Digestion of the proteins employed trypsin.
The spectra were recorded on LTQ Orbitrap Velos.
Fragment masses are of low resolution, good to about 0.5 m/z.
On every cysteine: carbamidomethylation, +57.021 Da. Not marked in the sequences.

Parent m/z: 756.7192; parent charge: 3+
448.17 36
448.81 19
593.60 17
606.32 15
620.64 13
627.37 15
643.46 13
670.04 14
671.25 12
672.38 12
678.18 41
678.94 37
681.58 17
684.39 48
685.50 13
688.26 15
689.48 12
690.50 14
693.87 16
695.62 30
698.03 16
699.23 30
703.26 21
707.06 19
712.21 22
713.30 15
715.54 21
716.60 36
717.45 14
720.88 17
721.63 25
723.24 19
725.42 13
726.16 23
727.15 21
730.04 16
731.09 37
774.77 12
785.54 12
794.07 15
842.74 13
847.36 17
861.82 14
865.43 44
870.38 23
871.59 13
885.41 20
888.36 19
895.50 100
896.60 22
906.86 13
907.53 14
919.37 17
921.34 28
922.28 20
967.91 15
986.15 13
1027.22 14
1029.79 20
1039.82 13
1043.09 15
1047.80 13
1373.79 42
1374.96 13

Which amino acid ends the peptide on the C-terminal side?
R = arginine.

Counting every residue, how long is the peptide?
It contains 22 residues.

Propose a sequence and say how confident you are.
AILELSEDGEKSTPNPGVNAAR (very high, 99%)

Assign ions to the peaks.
{"b11(2+)": 593.60, "y12(2+)": 606.32, "b6": 627.37, "y7": 684.39, "y7 isotope": 685.50, "y20(3+)": 695.62, "y14(2+)": 699.23, "y9": 895.50, "y9 isotope": 896.60, "b18(2+)": 919.37, "y18(2+)": 921.34, "y19(2+)": 986.15, "b21(2+)": 1047.80, "b13": 1373.79, "b13 isotope": 1374.96}

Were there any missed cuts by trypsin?
Yes, 1; the enzyme did not cut after K11.

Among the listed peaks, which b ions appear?
b6, b11, b13, b18 and b21.

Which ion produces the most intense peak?
m/z 895.50 is y9: the last 9 residues (PNPGVNAAR), charge 1+.

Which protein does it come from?
Serpin family F member 1 (SERPINF1, A0A8V1AK00), residues 390 to 411.